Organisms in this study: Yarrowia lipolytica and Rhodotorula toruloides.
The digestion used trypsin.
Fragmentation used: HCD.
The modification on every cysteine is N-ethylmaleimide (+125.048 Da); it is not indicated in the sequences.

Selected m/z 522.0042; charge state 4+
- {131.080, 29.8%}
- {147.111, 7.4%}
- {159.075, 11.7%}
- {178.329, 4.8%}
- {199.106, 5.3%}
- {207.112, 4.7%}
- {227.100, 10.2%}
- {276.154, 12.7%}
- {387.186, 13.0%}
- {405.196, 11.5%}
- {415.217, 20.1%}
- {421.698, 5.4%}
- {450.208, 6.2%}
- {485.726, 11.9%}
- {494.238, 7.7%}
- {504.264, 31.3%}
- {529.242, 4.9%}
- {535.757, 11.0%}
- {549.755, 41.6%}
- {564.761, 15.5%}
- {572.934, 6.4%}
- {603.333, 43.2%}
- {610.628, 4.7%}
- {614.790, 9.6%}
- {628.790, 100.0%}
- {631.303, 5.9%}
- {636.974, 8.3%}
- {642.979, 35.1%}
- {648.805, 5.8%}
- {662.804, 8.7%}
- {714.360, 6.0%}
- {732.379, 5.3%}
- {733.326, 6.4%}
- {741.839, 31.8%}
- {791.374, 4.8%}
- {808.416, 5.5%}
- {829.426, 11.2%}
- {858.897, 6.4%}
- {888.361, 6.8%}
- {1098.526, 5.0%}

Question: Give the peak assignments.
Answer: 147.111 y1, 276.154 y2, 405.196 y3, 504.264 y4, 603.333 y5, 732.379 y6, 829.426 y7, 415.217 y7++, 858.897 y15++, 572.934 y15+++, 610.628 y16+++, 642.979 y17+++, 159.075 b2, 529.242 b10++, 564.761 b11++, 628.790 b12++, 741.839 b14++, 791.374 b15++, 387.186 y3-H2O, 714.360 y6-H2O, 733.326 b14-NH3++, 131.080 a2, 199.106 int. PE-CO, 227.100 int. PE

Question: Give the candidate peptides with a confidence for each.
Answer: SAPLHNNEHGAQPEVVEEK
Confidence: 0.99

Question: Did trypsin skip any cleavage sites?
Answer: No missed sites.

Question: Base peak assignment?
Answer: Ion: b12++. m/z: 628.790. Corresponds to the first 12 residues (SAPLHNNEHGAQ), charge 2+.

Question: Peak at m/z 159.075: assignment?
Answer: m/z 159.075: b2, the first 2 residues (SA), charge 1+.

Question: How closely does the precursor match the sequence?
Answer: m/z calculated: 522.0054. Resulting error: -2.2 ppm.